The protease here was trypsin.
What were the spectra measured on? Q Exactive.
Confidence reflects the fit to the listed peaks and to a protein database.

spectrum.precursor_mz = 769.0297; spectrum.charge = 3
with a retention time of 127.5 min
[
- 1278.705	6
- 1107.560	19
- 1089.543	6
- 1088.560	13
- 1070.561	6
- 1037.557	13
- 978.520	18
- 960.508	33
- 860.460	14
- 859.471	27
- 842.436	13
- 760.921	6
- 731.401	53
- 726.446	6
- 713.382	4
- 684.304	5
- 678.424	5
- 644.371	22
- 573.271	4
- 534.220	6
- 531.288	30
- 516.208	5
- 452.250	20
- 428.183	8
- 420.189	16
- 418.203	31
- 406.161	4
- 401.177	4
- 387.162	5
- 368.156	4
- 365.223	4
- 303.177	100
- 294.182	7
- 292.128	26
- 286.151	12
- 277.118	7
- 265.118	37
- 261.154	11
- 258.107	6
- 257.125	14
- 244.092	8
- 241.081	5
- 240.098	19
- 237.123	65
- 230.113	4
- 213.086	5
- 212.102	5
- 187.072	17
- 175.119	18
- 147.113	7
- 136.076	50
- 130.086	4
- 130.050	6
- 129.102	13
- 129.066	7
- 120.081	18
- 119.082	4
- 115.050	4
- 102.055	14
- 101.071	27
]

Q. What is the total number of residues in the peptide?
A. 18 residues long.

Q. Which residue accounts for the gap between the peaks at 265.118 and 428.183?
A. Spacing 163.065 -> tyrosine (Y), residue mass 163.063.

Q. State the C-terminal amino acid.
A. Arginine (R).

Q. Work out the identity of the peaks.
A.
ion	m/z
imm Q	101.071
imm E	102.055
imm F	120.081
imm Y	136.076
y1	175.119
internal QT-H2O	212.102
internal QT	230.113
a2	237.123
internal EQ-H2O	240.098
internal DQ	244.092
internal QQ	257.125
internal EQ	258.107
b2	265.118
internal FE	277.118
y2-NH3	286.151
internal YQ	292.128
y2	303.177
y3-NH3	401.177
internal FEE	406.161
y3	418.203
internal YQQ	420.189
b3	428.183
y4	531.288
internal QFEE	534.220
y5	644.371
b5	684.304
y6	731.401
y7-NH3	842.436
y8	960.508
y9-H2O	1070.561
y9	1088.560

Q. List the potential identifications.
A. TYYQQFEEQQTQSLIDQR, probability 99%